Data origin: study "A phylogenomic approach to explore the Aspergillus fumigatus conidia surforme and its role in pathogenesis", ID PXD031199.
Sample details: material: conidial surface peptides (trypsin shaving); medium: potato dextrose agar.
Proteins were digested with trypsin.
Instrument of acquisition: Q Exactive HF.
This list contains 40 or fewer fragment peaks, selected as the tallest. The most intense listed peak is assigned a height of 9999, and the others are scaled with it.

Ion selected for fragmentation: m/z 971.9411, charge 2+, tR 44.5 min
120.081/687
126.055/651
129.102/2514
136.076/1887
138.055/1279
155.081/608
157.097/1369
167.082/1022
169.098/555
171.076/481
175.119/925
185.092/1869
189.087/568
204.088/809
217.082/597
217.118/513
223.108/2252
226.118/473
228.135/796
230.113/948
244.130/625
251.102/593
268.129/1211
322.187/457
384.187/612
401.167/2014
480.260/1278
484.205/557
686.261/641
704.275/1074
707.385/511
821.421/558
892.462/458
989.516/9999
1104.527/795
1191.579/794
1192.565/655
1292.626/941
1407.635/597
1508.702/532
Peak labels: 175.119 (y1), 322.187 (y2), 480.260 (y4), 707.385 (y6), 821.421 (y7), 892.462 (y8), 989.516 (y9), 1104.527 (y10), 1191.579 (y11), 1292.626 (y12), 1407.635 (y13), 1508.702 (y14), 251.102 (b2), 223.108 (a2), 157.097 (int. PS-CO), 167.082 (int. PS-H2O), 169.098 (int. PA), 171.076 (int. ST-H2O), 185.092 (int. PS), 189.087 (int. ST), 217.082 (int. TD), 228.135 (int. NL), 401.167 (int. PSTD), 120.081 (imm. F), 136.076 (imm. Y)
What it could be:
* SYPSTDTSDPANNLGTFR - confident
Mods: none; Molecular formula: C82H123N23O32; Theoretical neutral mass: 1941.8704 Da; Mass error: -1.4 ppm; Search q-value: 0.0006; Precursor neutral mass: 1941.868 Da; Order taken from the database: S1-Y2, P3-S4, N13-L14, G15-T16